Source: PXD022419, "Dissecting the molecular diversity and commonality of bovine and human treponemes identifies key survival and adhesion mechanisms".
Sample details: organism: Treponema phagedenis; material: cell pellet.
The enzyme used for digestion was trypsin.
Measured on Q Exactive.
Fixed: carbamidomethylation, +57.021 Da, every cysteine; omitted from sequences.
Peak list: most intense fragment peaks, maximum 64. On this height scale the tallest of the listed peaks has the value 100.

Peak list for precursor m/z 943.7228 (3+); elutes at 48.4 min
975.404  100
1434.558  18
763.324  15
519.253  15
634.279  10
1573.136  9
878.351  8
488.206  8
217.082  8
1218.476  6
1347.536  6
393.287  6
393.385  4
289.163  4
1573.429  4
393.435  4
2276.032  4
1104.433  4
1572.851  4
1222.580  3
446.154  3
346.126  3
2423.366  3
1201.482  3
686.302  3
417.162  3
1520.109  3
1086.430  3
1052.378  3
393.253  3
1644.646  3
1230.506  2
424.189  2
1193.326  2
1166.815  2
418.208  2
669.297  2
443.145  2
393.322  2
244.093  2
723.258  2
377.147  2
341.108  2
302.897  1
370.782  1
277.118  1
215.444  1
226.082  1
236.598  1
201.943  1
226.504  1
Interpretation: SEEASSLVSENDFSENEPDEDTENR - 99%
Elemental formula: C112H169N31O55
Calculated mass: 2828.1380 Da
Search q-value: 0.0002
Source protein: Chromosome partition protein Smc (smc, A0A0B7GWL8)
Precursor neutral mass: 2828.147 Da
Matched peaks: y8+ (975.40), y12+ (1434.56), y6+ (763.32), y4+ (519.25), y5+ (634.28), y7+ (878.35), y8++ (488.21), b2+ (217.08), y11+ (1347.54), y2+ (289.16), internal SEND (446.15), b3+ (346.13), b7-H2O+ (686.30), b4+ (417.16), y9-H2O+ (1086.43), b12-H2O+ (1230.51), y3+ (418.21), internal EN (244.09), internal NDF (377.15), internal EN-H2O (226.08)